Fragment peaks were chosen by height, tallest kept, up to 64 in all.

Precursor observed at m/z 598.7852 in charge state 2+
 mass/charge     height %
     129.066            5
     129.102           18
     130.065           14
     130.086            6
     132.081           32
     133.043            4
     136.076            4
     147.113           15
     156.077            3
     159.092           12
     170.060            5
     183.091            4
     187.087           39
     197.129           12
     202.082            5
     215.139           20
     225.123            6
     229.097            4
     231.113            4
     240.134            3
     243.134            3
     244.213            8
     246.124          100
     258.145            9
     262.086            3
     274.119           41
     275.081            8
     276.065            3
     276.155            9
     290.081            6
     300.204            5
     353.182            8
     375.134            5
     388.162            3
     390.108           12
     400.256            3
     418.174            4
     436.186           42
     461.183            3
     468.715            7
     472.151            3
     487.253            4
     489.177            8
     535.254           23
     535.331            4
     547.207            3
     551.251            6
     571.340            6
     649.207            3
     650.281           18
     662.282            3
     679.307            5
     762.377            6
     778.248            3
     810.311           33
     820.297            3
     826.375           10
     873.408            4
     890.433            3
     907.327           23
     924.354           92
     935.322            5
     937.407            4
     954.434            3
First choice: EIQFQM(ox)QEK
Conf.: very likely
Alternative assignments: nothing close
Precursor mass error: +1.3 ppm
Intensity explained: 19%
From protein: TLDc domain-containing protein (EHI_161020, C4M2R9)
Organism: Entamoeba histolytica
Order not fixed by the main ion series: E1-I2, M6-Q7
Identified fragments: {"a2+": 215.139, "y1-H2O+": 129.102, "y1+": 147.113, "y6+": 826.375, "y2+": 276.155, "y2-H2O+": 258.145, "b3-H2O+": 353.182, "y7-H2O++": 468.715, "y1-NH3+": 130.086, "y6-CH4SO+": 762.377, "y4+": 551.251, "b2-H2O+": 225.123, "y5+": 679.307, "y7-NH3+": 937.407, "y4-CH4SO+": 487.253, "y7+": 954.434, "y7-CH4SO+": 890.433, "y5-NH3+": 662.282, "b2+": 243.134}
Probable co-eluting peptide: SWNC(cam)DVC(cam)EK [z=2] - b2+ 274.119, b3+ 388.162, y3+ 436.186, y4+ 535.254, y5+ 650.281, y6+ 810.311, y7+ 924.354

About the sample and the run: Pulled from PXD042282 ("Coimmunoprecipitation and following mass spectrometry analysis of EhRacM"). The sample was taken from Entamoeba histolytica HM-1:IMSS. Experimental condition: strain: HM-1:IMSS; material: trophozoites; genotype: HA-EhRacM overexpression; treatment: DSP crosslinking; medium: BIS medium; extract: anti-HA co-immunoprecipitation eluate. Protein digestion was performed with trypsin. The instrument was Orbitrap Fusion Lumos.